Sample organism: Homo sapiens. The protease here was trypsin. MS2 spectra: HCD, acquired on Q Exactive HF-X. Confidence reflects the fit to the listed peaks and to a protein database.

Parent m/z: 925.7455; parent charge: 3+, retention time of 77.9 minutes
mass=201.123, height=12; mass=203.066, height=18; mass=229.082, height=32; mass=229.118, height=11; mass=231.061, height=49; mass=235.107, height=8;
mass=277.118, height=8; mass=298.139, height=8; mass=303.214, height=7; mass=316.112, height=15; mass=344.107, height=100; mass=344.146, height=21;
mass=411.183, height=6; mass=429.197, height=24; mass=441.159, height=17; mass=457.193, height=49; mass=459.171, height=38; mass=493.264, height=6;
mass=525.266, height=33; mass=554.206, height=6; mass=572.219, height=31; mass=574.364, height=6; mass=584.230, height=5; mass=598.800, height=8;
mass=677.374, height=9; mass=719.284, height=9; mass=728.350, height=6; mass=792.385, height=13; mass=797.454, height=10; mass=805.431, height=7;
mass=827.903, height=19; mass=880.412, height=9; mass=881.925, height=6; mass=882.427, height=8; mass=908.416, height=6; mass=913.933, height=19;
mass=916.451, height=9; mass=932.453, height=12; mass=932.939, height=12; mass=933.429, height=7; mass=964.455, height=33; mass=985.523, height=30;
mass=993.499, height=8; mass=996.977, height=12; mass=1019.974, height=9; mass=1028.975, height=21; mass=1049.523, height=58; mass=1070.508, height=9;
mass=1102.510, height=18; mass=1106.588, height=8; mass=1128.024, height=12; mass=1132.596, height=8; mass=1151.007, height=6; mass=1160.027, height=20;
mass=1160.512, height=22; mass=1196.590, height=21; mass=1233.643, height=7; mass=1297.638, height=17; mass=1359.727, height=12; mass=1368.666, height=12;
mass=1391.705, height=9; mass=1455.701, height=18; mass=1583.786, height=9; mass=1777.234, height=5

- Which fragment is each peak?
  b3 at 344.107; y9 at 1049.523; internal DD at 231.061; b4 at 457.193; internal DDLD at 459.171; y19(2+) at 964.455; y9(2+) at 525.266; b2 at 229.082; b5 at 572.219; y9-64 at 985.523; a4 at 429.197; y10 at 1196.590; internal DDL at 344.146; y20(2+) at 1028.975; y22(2+) at 1160.027; y18(2+) at 913.933; y16(2+) at 827.903; internal DD-28 at 203.066; y21(2+) at 1102.510; y13 at 1455.701; y11 at 1297.638; a3 at 316.112; y15(2+) at 792.385; y19-64(2+) at 932.453; internal DL-28 at 201.123; y12 at 1368.666; y22-64(2+) at 1128.024; y20-64(2+) at 996.977; internal DL at 229.118; b6 at 719.284; y21-64(2+) at 1070.508; y20-18(2+) at 1019.974; y15 at 1583.786; y6 at 677.374; y13-64 at 1391.705; internal FE at 277.118; y10(2+) at 598.800; y10-64 at 1132.596; y18-64(2+) iso1 at 882.427; y7 at 805.431; y2 at 303.214; y11-64 at 1233.643; y5 at 574.364; y9-64(2+) at 493.264; y22-18(2+) at 1151.007; b5-18 at 554.206; y13(2+) at 728.350; y18-64(2+) at 881.925

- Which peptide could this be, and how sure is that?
  (ac)-ADDLDFETGDAGASATFPM(ox)QCSALRK - confident, 99%

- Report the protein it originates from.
  Eukaryotic translation initiation factor 5A-1 (EIF5A, P63241), residues 2 to 27 (shared; other genes: 1).